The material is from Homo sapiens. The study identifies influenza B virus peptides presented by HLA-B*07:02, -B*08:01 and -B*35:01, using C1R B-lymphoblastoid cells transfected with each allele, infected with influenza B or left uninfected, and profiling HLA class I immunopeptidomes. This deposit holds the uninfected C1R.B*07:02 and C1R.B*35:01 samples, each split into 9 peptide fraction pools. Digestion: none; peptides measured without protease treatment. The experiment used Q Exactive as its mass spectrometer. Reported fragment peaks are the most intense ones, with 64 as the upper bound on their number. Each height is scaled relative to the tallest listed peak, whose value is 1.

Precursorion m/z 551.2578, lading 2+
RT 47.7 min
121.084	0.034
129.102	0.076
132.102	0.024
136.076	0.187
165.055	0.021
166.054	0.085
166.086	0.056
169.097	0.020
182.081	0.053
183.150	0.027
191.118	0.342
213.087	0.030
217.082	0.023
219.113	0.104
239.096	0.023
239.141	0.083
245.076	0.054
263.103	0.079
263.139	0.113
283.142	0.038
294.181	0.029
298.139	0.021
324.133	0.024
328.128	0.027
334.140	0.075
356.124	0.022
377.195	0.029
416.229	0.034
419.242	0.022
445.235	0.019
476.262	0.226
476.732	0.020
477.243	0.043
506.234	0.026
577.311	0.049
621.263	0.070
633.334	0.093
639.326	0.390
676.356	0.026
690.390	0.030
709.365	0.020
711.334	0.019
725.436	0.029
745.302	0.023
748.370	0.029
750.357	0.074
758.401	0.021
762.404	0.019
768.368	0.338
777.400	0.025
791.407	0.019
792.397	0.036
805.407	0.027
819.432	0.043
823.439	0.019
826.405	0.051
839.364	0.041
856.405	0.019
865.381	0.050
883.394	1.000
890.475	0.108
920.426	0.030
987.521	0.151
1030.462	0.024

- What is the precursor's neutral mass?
  Result 1100.501 Da; calc: (m/z − 1.00728) × 2.

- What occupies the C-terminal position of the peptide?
  F, phenylalanine.

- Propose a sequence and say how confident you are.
  AFDEYGRPF, probability 99%

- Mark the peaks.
  136.076 → imm(Y)
166.086 → y1
191.118 → a2
217.082 → internal DE-28
219.113 → b2
245.076 → internal DE
263.103 → internal FD
263.139 → y2
334.140 → b3
377.195 → internal YGR
419.242 → y3
476.262 → y4
506.234 → internal EYGR
639.326 → y5
750.357 → y6-18
768.368 → y6
839.364 → b7
865.381 → y7-18
883.394 → y7
1030.462 → y8

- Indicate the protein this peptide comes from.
  T-complex protein 1 subunit epsilon (CCT5, P48643), residues 8 to 16.

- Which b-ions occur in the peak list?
  b2, b3 and b7.

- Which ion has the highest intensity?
  m/z 883.394 is identified as y7, representing the last 7 residues (DEYGRPF), charge 1+.

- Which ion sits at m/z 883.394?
  The peak at m/z 883.394 is y7: the last 7 residues (DEYGRPF), charge 1+.